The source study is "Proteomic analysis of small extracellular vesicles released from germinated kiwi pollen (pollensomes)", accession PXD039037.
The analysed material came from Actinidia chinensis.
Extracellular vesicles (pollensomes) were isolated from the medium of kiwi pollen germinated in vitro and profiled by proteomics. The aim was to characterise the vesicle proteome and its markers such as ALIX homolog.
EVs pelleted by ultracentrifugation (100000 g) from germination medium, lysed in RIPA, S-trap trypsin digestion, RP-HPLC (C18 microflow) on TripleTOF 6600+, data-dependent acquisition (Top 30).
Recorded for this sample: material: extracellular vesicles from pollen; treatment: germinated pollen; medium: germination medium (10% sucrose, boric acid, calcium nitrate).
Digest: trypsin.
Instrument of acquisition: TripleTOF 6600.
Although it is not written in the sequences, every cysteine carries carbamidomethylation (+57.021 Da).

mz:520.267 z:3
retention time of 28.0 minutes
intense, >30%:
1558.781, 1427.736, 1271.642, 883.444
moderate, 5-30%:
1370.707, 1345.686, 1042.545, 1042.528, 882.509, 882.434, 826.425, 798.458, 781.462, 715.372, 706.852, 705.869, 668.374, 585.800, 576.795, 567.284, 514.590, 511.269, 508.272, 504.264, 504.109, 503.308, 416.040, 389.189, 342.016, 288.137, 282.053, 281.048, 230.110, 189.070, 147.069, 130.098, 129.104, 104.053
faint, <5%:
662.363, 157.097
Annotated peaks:
ion	m/z
y6	668.37
y7 +I	781.46
y8 +T	882.51
y9 +C	1042.53
y10^2 +Q	585.80
y11 +T	1271.64
y12 +V	1370.71
y13 +G	1427.74
b2 +MG	189.07
b3 +V	288.14
b4 +T	389.19
y1-H2O	129.10
y10-H2O^2	576.80
y13-NH3^2	705.87
precursor-NH3^3	514.59
precursor	1558.78
internal GV	157.10
imm M	104.05
Best hit: MGVTQCTIAHALEK
Estimated confidence: 90%
Calculated monoisotopic mass: 1557.7643 Da; Share of listed intensity explained: 63%; Backbone bonds with an ion: 8 of 13; Taxon: Actinidia chinensis; Neutral mass: 1557.779 Da; Order taken from the database: A9-K14